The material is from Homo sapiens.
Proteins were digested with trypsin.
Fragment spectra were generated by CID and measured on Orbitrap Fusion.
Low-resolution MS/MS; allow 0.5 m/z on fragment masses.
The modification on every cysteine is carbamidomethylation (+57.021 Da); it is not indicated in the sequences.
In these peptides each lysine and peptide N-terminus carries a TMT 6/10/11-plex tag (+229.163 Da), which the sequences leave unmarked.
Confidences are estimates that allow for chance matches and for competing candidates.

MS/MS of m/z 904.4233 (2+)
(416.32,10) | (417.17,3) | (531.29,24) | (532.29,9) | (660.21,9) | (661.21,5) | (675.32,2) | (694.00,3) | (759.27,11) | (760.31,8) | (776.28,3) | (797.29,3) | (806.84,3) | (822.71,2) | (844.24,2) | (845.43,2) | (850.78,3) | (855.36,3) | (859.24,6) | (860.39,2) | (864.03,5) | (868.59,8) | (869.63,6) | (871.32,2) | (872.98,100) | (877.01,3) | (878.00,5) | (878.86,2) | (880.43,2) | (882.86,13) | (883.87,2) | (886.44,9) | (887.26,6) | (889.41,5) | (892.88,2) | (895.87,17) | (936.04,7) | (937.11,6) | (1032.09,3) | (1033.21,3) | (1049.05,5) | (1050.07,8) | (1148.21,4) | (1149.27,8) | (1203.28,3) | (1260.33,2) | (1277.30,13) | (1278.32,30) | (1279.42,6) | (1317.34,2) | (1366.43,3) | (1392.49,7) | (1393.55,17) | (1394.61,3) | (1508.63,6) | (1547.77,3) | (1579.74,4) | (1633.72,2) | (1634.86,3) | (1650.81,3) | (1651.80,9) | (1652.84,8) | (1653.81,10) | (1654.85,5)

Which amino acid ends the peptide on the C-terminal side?
Arginine, R.

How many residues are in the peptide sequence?
The peptide is 13 residues long.

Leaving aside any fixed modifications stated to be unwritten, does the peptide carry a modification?
No.

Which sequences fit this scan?
ADDEVICTSYYSR (99%)

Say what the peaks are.
416.32 (b2) | 417.17 (b2 isotope) | 531.29 (b3) | 532.29 (b3 isotope) | 660.21 (b4) | 661.21 (b4 isotope) | 675.32 (y5) | 759.27 (b5) | 776.28 (y6) | 1277.30 (y10) | 1392.49 (y11) | 1633.72 (b12)

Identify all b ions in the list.
b2, b3, b4, b5 and b12.

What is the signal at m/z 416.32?
At m/z 416.32 the ion is b2, which denotes the first 2 residues (AD), charge 1+.

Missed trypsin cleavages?
None present.

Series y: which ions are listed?
y5, y6, y10 and y11.